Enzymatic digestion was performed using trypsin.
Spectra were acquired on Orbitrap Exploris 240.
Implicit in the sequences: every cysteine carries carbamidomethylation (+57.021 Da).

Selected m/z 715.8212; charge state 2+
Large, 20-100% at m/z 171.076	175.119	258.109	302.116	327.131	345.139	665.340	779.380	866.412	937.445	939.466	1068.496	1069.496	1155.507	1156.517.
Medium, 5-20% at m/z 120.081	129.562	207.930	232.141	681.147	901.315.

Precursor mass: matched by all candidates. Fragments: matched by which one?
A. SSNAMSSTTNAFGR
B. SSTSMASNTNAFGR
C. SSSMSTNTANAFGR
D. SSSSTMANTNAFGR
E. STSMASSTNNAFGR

SSTSMASNTNAFGR, choice B. b and y ions with a match: 3 for A, 8 for B, 2 for C, 4 for D and 5 for E.

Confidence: secure, 99%
Peak annotations: y9 = 937.445, y8 = 866.412, y11 isotope = 1156.517, b3-H2O = 258.109, b4-H2O = 345.139, y11 = 1155.507, y6 = 665.340, y1 = 175.119, y7 = 779.380, y10 = 1068.496, y2 = 232.141, imm(F) = 120.081